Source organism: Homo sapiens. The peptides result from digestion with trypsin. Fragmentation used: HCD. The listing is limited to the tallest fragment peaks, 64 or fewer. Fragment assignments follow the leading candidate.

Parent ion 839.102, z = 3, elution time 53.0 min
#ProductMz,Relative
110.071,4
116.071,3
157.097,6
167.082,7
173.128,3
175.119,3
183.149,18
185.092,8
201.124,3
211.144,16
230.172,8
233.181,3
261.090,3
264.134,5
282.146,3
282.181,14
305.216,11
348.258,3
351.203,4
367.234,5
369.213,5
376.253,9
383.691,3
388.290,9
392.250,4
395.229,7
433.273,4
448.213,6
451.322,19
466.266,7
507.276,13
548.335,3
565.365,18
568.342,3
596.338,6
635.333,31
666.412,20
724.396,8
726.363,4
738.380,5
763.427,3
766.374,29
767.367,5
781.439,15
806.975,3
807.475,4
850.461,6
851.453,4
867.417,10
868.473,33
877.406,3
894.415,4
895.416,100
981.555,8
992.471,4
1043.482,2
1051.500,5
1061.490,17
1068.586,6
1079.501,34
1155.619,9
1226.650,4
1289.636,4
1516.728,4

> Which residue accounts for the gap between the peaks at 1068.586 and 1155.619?
A gap of 87.033 fits serine (S), residue mass 87.032.

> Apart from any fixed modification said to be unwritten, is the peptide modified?
Yes. Modification entry: a TMTpro tag on the N-terminus and a TMTpro tag on K18.

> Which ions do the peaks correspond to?
895.416: b5, 1079.501: b7, 868.473: y5, 635.333: b3, 766.374: b4, 666.412: y3, 451.322: y1, 183.149: PL-CO internal, 565.365: y2, 1061.490: b7-H2O, 211.144: PL internal, 781.439: y4, 282.181: PLA internal, 507.276: b2, 305.216: whole tag, 867.417: a5, 1155.619: y8, 981.555: y6, 185.092: PS internal, 167.082: PS-H2O internal, 395.229: PSPL internal, 466.266: PSPLA internal, 850.461: y5-H2O, 1068.586: y7, 157.097: PS-CO internal, 1051.500: a7, 738.380: a4, 264.134: PSP-H2O internal, 369.213: SPLA internal, 851.453: y5-NH3, 1226.650: y9, 992.471: b6, 392.250: b1, 1289.636: b9, 1516.728: b12-H2O, 173.128: SL-CO internal, 201.124: SL internal, 763.427: y4-H2O, 282.146: PSP internal, 261.090: ME internal, 877.406: b5-H2O, 548.335: y2-NH3

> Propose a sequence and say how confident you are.
(+304.21)-SDQMEPSPLASSLSDTNK(+304.21)
Estimated confidence: 0.99
Also possible: nothing close

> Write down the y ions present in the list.
y1, y2, y3, y4, y5, y6, y7, y8 and y9.